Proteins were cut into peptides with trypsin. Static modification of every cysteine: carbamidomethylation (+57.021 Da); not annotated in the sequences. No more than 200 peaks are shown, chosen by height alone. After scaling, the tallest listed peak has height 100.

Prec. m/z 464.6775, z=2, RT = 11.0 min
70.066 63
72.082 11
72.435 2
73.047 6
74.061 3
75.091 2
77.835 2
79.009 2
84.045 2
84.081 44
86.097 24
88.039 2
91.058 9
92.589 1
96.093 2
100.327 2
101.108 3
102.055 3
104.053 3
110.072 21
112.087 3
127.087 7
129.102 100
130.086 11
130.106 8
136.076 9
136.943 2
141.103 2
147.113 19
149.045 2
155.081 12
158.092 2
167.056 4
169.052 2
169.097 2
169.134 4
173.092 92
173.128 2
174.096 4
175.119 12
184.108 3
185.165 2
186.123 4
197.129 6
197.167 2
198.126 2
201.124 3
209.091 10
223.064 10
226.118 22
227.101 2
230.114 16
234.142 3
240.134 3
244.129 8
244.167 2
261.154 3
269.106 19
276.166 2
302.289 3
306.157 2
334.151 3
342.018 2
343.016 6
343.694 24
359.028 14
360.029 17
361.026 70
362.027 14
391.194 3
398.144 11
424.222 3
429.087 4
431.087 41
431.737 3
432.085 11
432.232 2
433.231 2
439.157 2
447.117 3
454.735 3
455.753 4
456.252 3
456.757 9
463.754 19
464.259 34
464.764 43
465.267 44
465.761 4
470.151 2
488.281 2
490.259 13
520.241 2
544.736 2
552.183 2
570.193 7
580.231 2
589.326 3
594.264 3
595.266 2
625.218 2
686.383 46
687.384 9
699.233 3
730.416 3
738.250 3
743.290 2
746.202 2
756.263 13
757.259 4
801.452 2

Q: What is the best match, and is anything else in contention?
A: MHEGDEGPG (95%)

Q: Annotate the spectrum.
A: 70.066 is imm. P, 84.045 is imm. E-H2O, 88.039 is imm. D, 102.055 is imm. E, 104.053 is imm. M, 110.072 is imm. H, 155.081 is y2-H2O, 173.092 is y2, 174.096 is y2 isotope, 230.114 is y3, 269.106 is b2, 398.144 is b3, 439.157 is internal-HEGD, 552.183 is b5-H2O, 570.193 is b5, 699.233 is b6, 738.250 is b7-H2O, 756.263 is b7

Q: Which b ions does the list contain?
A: b2, b3, b5, b6 and b7.

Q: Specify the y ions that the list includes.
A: y2 and y3.

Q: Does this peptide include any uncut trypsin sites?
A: Zero missed sites.

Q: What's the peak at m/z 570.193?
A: The ion observed at m/z 570.193 is b5. It represents the first 5 residues (MHEGD), charge 1+.